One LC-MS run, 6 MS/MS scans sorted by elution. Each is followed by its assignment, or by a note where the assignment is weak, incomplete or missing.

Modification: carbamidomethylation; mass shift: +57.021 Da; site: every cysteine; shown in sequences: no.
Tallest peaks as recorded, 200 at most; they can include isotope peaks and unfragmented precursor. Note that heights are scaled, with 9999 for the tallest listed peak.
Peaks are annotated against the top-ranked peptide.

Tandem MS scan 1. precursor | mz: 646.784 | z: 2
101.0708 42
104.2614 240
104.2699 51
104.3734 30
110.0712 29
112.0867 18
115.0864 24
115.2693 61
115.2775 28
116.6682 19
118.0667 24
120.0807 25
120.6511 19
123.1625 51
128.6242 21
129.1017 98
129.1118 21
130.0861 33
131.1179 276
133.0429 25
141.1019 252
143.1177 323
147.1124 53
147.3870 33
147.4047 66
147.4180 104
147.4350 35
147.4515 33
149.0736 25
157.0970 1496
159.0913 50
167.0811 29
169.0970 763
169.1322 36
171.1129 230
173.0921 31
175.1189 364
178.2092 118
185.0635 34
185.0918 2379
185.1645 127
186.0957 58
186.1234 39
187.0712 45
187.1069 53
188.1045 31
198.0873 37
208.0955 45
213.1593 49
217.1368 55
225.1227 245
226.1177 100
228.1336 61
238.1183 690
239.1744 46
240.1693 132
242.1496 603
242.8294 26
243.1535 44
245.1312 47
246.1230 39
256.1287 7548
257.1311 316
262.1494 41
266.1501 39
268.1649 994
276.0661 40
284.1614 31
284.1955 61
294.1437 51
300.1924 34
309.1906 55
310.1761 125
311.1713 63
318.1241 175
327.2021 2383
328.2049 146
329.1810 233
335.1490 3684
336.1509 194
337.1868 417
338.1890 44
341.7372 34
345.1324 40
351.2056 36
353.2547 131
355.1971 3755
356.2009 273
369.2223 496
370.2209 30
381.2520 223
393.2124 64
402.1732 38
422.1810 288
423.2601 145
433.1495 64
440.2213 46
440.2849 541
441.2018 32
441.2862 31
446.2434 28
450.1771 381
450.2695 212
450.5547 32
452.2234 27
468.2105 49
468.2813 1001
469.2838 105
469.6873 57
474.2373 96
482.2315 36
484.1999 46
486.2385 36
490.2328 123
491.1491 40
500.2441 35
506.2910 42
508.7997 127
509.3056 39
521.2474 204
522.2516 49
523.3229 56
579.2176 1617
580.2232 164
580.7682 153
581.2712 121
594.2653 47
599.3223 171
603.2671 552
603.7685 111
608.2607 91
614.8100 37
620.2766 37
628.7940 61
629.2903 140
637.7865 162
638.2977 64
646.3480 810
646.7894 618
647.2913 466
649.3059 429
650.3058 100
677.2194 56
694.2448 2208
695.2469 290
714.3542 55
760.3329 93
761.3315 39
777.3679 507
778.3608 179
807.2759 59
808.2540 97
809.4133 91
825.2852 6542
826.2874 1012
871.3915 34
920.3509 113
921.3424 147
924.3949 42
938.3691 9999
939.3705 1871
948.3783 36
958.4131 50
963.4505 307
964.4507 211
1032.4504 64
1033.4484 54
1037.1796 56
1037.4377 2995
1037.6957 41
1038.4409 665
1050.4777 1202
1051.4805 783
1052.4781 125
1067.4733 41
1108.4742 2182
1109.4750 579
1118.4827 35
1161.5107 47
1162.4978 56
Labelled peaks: 175.1189 [y1], 335.1490 [y2], 450.1771 [y3], 579.2176 [y4], 694.2448 [y5], 825.2852 [y6], 938.3691 [y7], 469.6873 [y7(2+)], 1037.4377 [y8], 1108.4742 [y9], 603.2671 [y10(2+)], 185.0918 [b2], 256.1287 [b3], 355.1971 [b4], 468.2813 [b5], 599.3223 [b6], 714.3542 [b7], 958.4131 [b9], 318.1241 [y2-NH3], 433.1495 [y3-NH3], 677.2194 [y5-NH3], 807.2759 [y6-H2O], 808.2540 [y6-NH3], 920.3509 [y7-H2O], 921.3424 [y7-NH3], 594.2653 [y10-H2O(2+)], 167.0811 [b2-H2O], 238.1183 [b3-H2O], 337.1868 [b4-H2O], 450.2695 [b5-H2O], 157.0970 [a2], 228.1336 [a3], 327.2021 [a4], 440.2849 [a5], 646.7894 [prec(2+)], 141.1019 [internal PA-CO], 143.1177 [internal AV-CO], 169.0970 [internal PA], 171.1129 [internal AV], 185.1645 [internal VI-CO], 213.1593 [internal VI], 217.1368 [internal IM-CO], 245.1312 [internal IM], 268.1649 [internal PAV], 276.0661 [internal DC], 284.1955 [internal AVI], 381.2520 [internal PAVI], 491.1491 [internal MDED], 112.0867 [immonium R-NH3], 129.1118 [immonium R], 133.0429 [immonium C(cam)], 186.0957 [b2 iso1], 257.1311 [b3 iso1], 328.2049 [a4 iso1], 336.1509 [y2 iso1], 338.1890 [b4-H2O iso1], 356.2009 [b4 iso1], 441.2862 [a5 iso1], 469.2838 [b5 iso1], 580.2232 [y4 iso1], 603.7685 [y10(2+) iso1], 647.2913 [prec(2+) iso1], 695.2469 [y5 iso1], 826.2874 [y6 iso1], 939.3705 [y7 iso1], 1038.4409 [y8 iso1], 1109.4750 [y9 iso1]
Proposed peptide: SPAVIMDEDCR
Confidence: 99%
Modifications: only the fixed ones; Molecular formula: C51H85N15O20S2; Neutral mass: 1291.553 Da

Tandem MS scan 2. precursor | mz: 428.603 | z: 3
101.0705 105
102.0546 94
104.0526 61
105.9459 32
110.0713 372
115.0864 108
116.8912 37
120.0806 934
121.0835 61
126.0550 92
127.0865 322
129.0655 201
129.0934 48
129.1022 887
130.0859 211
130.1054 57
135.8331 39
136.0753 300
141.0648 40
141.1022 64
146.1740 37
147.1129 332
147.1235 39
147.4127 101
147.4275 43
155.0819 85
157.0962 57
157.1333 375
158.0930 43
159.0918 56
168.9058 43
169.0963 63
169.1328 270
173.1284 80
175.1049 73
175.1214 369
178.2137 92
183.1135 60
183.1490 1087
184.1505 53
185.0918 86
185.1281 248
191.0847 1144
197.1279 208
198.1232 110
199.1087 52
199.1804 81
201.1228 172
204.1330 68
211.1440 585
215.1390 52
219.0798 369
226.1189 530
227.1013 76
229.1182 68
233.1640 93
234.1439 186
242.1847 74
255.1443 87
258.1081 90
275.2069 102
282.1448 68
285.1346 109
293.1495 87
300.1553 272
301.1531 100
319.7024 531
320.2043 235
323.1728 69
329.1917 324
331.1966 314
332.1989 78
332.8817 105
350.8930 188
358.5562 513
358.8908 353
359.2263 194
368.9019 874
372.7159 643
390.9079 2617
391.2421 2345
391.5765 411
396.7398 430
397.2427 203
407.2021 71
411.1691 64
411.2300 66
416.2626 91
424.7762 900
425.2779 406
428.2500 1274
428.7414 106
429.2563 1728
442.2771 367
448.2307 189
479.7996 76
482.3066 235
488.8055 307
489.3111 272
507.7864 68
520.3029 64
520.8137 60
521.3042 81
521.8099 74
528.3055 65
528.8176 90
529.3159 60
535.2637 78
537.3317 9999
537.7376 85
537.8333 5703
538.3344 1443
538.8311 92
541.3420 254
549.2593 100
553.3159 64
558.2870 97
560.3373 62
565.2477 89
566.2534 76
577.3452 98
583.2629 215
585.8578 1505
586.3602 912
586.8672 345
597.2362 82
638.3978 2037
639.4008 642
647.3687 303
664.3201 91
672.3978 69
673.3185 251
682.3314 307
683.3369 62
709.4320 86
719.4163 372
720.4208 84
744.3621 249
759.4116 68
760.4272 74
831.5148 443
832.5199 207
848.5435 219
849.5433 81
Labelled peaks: 175.1214 [y1], 482.3066 [y4], 848.5435 [y7], 424.7762 [y7(2+)], 488.8055 [y8(2+)], 537.3317 [y9(2+)], 358.5562 [y9(3+)], 585.8578 [y10(2+)], 390.9079 [y10(3+)], 211.1440 [b2], 158.0930 [y1-NH3], 255.1443 [y2-NH3], 831.5148 [y7-NH3], 416.2626 [y7-NH3(2+)], 528.8176 [y9-NH3(2+)], 577.3452 [y10-NH3(2+)], 183.1490 [a2], 198.1232 [internal PQ-CO], 226.1189 [internal PQ], 323.1728 [internal PPQ], 101.0705 [immonium Q], 184.1505 [a2 iso1], 358.8908 [y9(3+) iso1], 359.2263 [y9(3+) iso2], 391.2421 [y10(3+) iso1], 391.5765 [y10(3+) iso2], 425.2779 [y7(2+) iso1], 489.3111 [y8(2+) iso1], 529.3159 [y9-NH3(2+) iso1], 537.8333 [y9(2+) iso1], 538.3344 [y9(2+) iso2], 538.8311 [y9(2+) iso3], 586.3602 [y10(2+) iso1], 586.8672 [y10(2+) iso2], 832.5199 [y7-NH3 iso1], 849.5433 [y7 iso1]
Proposed peptide: LPPQPIRPLPR
Confidence: 95%
Modifications: none; Molecular formula: C60H102N18O13; Neutral mass: 1282.787 Da

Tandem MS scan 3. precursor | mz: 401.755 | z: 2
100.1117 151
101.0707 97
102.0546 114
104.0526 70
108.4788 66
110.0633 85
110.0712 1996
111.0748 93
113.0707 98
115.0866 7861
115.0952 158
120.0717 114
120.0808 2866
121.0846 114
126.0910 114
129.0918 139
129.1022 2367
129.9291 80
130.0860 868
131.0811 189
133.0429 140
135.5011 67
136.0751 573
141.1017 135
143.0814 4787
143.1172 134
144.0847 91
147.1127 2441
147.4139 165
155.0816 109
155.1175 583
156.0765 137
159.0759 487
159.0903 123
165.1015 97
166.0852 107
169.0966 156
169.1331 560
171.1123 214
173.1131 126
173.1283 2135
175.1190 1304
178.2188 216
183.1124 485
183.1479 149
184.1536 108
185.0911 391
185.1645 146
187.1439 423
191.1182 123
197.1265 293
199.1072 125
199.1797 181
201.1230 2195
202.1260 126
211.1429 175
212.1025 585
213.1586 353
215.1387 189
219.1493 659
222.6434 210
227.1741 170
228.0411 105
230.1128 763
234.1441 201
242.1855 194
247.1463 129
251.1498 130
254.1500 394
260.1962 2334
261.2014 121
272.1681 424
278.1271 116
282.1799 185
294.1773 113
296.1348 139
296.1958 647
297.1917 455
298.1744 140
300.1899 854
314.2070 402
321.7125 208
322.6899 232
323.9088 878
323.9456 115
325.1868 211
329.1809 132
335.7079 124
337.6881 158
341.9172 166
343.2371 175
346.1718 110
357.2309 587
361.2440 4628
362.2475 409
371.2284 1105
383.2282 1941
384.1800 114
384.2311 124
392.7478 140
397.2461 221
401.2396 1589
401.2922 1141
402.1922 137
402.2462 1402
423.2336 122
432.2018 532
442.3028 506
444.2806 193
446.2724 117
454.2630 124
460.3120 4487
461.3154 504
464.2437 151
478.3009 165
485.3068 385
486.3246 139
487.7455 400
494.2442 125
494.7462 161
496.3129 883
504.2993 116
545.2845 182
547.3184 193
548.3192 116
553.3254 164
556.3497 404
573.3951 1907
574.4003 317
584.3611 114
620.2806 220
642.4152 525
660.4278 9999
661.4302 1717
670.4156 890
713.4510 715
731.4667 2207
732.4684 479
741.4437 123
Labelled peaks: nothing assigned
Proposed peptide: no peptide assigned
Neutral mass: 801.495 Da

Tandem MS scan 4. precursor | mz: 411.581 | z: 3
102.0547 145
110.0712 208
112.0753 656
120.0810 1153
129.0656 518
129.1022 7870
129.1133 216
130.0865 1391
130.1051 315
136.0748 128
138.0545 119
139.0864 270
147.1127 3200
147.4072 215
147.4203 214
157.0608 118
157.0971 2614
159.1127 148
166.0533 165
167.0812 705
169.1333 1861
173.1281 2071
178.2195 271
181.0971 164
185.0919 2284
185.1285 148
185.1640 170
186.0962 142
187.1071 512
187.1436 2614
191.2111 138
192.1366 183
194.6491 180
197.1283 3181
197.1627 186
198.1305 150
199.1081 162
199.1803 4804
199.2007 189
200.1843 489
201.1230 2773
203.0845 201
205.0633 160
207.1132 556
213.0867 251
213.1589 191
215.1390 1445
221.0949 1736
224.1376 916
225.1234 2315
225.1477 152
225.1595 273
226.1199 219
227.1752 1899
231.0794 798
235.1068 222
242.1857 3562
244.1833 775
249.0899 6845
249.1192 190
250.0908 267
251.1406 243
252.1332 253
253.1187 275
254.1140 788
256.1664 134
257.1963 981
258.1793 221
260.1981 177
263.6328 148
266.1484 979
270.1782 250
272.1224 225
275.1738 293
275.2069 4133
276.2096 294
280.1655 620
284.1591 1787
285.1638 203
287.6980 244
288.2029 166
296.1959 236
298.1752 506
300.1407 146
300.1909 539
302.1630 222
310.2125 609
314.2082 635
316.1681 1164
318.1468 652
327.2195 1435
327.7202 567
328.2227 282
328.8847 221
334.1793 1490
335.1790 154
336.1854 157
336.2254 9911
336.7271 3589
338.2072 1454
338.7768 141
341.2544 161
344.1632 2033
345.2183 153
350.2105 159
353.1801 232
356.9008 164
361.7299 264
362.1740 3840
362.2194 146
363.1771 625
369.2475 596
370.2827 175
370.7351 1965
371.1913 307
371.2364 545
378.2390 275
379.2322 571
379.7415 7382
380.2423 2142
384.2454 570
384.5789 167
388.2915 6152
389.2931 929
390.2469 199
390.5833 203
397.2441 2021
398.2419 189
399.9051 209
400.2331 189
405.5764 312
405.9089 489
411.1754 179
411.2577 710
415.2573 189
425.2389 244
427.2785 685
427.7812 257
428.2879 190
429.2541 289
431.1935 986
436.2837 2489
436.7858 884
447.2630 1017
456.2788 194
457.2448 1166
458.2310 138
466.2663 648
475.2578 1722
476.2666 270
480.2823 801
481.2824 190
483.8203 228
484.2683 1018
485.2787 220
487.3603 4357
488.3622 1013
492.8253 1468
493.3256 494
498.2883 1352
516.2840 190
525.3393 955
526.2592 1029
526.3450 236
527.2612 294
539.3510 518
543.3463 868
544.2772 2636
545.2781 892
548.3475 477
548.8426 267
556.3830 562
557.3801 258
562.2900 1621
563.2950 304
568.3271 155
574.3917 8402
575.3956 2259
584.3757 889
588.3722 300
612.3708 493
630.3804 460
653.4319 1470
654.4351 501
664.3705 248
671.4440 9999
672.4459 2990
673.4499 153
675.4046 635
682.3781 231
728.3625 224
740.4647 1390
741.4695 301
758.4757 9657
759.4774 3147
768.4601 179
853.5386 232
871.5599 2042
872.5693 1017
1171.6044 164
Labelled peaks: 147.1127 [y1], 275.2069 [y2], 388.2915 [y3], 194.6491 [y3(2+)], 487.3603 [y4], 244.1833 [y4(2+)], 574.3917 [y5], 287.6980 [y5(2+)], 671.4440 [y6], 336.2254 [y6(2+)], 758.4757 [y7], 379.7415 [y7(2+)], 871.5599 [y8], 436.2837 [y8(2+)], 492.8253 [y9(2+)], 328.8847 [y9(3+)], 543.3463 [y10(2+)], 249.0899 [b2], 362.1740 [b3], 475.2578 [b4], 562.2900 [b5], 129.1022 [y1-H2O], 130.0865 [y1-NH3], 257.1963 [y2-H2O], 258.1793 [y2-NH3], 370.2827 [y3-H2O], 556.3830 [y5-H2O], 653.4319 [y6-H2O], 327.2195 [y6-H2O(2+)], 740.4647 [y7-H2O], 370.7351 [y7-H2O(2+)], 427.2785 [y8-H2O(2+)], 483.8203 [y9-H2O(2+)], 185.0919 [b2-CH4SO], 231.0794 [b2-H2O], 298.1752 [b3-CH4SO], 344.1632 [b3-H2O], 411.2577 [b4-CH4SO], 457.2448 [b4-H2O], 498.2883 [b5-CH4SO], 544.2772 [b5-H2O], 682.3781 [b7-CH4SO], 728.3625 [b7-H2O], 221.0949 [a2], 334.1793 [a3], 447.2630 [a4], 390.2469 [prec-CH4SO(3+)], 405.5764 [prec-H2O(3+)], 405.9089 [prec-NH3(3+)], 159.1127 [internal SV-CO], 173.1281 [internal IS-CO], 185.1640 [internal VL-CO], 187.1071 [internal SV], 187.1436 [internal TL-CO], 197.1283 [internal TL-H2O], 199.1803 [internal LI-CO], 201.1230 [internal IS], 213.1589 [internal VL], 215.1390 [internal TL], 227.1752 [internal LI], 242.1857 [internal LK], 254.1140 [internal SPS-H2O], 266.1484 [internal PSV-H2O], 272.1224 [internal SPS], 284.1591 [internal PSV], 296.1959 [internal LIS-H2O], 300.1909 [internal SVL], 310.2125 [internal TLI-H2O], 314.2082 [internal LIS], 328.2227 [internal TLI], 341.2544 [internal VLK], 371.1913 [internal SPSV], 397.2441 [internal PSVL], 415.2573 [internal TLIS], 428.2879 [internal SVLK], 525.3393 [internal PSVLK], 130.1051 [y1-H2O iso1], 186.0962 [b2-CH4SO iso1], 198.1305 [internal TL-H2O iso1], 200.1843 [internal LI-CO iso1], 250.0908 [b2 iso1], 276.2096 [y2 iso1], 285.1638 [internal PSV iso1], 288.2029 [y5(2+) iso1], 327.7202 [y6-H2O(2+) iso1], 335.1790 [a3 iso1], 336.7271 [y6(2+) iso1], 363.1771 [b3 iso1], 371.2364 [y7-H2O(2+) iso1], 380.2423 [y7(2+) iso1], 389.2931 [y3 iso1], 390.5833 [prec-CH4SO(3+) iso1], 398.2419 [internal PSVL iso1], 427.7812 [y8-H2O(2+) iso1], 436.7858 [y8(2+) iso1], 476.2666 [b4 iso1], 488.3622 [y4 iso1], 493.3256 [y9(2+) iso1], 526.3450 [internal PSVLK iso1], 545.2781 [b5-H2O iso1], 557.3801 [y5-H2O iso1], 563.2950 [b5 iso1], 575.3956 [y5 iso1], 654.4351 [y6-H2O iso1], 672.4459 [y6 iso1], 673.4499 [y6 iso2], 741.4695 [y7-H2O iso1], 759.4774 [y7 iso1], 872.5693 [y8 iso1]
Proposed peptide: M(+15.99)TLISPSVLKK
Confidence: 99%
Modifications: oxidation on M1; Molecular formula: C55H101N13O16S; Neutral mass: 1231.721 Da

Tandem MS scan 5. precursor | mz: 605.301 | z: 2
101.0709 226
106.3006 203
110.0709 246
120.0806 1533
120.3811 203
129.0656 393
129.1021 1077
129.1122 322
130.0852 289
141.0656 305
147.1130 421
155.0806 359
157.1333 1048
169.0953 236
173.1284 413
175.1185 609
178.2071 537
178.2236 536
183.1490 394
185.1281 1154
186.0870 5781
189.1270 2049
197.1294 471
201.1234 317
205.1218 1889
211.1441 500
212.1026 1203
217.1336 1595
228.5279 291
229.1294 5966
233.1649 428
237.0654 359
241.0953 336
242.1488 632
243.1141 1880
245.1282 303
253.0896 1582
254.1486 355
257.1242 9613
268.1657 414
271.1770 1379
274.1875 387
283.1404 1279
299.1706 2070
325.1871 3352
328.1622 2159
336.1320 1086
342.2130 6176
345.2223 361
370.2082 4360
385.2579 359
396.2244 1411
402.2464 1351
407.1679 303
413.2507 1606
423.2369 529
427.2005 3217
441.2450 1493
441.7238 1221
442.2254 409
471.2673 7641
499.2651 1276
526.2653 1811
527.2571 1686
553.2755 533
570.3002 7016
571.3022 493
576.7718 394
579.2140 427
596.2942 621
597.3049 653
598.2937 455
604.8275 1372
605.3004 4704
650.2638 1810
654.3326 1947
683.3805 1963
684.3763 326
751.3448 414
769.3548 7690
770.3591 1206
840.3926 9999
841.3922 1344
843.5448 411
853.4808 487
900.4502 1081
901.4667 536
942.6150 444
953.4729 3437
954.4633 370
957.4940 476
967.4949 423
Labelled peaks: 147.1130 [y1], 840.3926 [y8], 953.4729 [y9], 257.1242 [b2], 370.2082 [b3], 129.1021 [y1-H2O], 130.0852 [y1-NH3], 101.0709 [a1], 229.1294 [a2], 342.2130 [a3], 596.2942 [prec-H2O(2+)], 605.3004 [prec(2+)], 299.1706 [internal QIG], 841.3922 [y8 iso1], 954.4633 [y9 iso1]
Proposed peptide: QQIGSSAMPYK
Confidence: 35%
Neutral mass: 1208.587 Da

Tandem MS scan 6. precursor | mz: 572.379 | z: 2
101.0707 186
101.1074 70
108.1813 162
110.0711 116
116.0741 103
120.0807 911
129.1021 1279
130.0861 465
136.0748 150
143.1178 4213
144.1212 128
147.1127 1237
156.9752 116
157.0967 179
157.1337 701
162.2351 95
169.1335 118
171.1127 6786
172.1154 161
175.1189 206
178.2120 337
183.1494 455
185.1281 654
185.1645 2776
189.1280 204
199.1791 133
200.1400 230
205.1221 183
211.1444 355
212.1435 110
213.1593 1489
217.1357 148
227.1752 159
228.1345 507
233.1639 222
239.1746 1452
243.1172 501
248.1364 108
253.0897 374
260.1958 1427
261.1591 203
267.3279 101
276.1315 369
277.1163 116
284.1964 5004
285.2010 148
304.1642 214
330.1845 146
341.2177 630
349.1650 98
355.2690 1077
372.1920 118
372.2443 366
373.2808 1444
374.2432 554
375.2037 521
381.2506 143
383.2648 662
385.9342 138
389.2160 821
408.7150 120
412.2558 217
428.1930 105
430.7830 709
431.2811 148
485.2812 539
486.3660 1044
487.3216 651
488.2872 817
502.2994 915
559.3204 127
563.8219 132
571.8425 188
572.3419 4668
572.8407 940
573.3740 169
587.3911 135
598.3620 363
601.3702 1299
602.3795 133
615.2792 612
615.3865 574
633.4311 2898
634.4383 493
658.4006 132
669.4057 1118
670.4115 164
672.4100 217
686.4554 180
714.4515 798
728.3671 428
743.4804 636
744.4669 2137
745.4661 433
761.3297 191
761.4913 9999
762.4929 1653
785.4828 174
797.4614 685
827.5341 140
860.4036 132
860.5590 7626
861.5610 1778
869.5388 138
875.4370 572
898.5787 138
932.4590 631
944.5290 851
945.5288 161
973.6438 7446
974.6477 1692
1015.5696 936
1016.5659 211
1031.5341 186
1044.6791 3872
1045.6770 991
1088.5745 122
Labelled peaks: 147.1127 [y1], 260.1958 [y2], 373.2808 [y3], 486.3660 [y4], 1044.6791 [y9], 658.4006 [b6], 129.1021 [y1-H2O], 130.0861 [y1-NH3], 355.2690 [y3-H2O], 169.1335 [a2], 101.1074 [immonium K], 120.0807 [immonium F], 1045.6770 [y9 iso1]
Proposed peptide: VPSVFKLLIK
Confidence: 65%
Neutral mass: 1142.743 Da

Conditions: Recorded for this sample: run type: standard; material: synthetic tryptic peptide pool. Setup: Orbitrap Fusion ETD, HCD. Sample: chemically synthesised peptides.